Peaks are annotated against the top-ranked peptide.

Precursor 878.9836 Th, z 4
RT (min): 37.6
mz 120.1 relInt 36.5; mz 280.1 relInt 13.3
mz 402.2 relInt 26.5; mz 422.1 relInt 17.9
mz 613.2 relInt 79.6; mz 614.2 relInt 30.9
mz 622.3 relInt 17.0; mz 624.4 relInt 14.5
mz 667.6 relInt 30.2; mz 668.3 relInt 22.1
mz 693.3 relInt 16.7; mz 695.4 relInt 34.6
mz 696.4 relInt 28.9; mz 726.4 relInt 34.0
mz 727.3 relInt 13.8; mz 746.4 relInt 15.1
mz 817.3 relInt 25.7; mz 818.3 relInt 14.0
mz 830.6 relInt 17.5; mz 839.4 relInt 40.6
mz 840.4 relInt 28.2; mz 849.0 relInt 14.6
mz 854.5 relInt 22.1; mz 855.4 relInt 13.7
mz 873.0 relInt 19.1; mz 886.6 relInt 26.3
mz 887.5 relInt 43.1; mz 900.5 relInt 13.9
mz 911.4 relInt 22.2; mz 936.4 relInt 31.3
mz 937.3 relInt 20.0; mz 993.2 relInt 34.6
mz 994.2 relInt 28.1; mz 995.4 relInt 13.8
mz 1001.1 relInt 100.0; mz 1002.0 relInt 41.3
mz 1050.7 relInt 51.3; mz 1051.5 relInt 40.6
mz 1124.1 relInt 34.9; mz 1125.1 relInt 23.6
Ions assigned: 402.2 = y4, 613.2 = y6, 726.4 = y7, 839.4 = y8, 746.4 = b13²⁺, 830.6 = b15²⁺, 936.4 = b17²⁺, 1001.1 = b18²⁺, 667.6 = b18³⁺, 1050.7 = b19²⁺, 1124.1 = b20²⁺, 854.5 = b23³⁺, 911.4 = b8-NH3, 900.5 = a8, 120.1 = Imm-F, 614.2 = y6 iso1, 727.3 = y7 iso1, 840.4 = y8 iso1
Candidate sequences: {"QIC(+57.02)SSVRPVHPVMPALVEVFVNTLIIPNPTGK": 0.90}
Chemical formula: C159H262N42O43S2
Theoretical neutral mass: 3511.9047 Da
Explained intensity: 55%
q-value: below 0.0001
Source protein: Integrator complex subunit 2 (IntS2, Q9VX31)
Neutral mass: 3511.905 Da
Order not fixed by the main ion series: Q1-M13, P14-A15, L16-V17, V21-T23, P27-N28, P29-K32

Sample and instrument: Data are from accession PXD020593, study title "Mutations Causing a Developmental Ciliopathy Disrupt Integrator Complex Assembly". Organisms in this study: Drosophila melanogaster and Homo sapiens. Conditions of this sample: strain: S2. Protease: trypsin. Instrument of acquisition: Orbitrap Fusion. Fragment masses are of low resolution, good to about 0.5 m/z.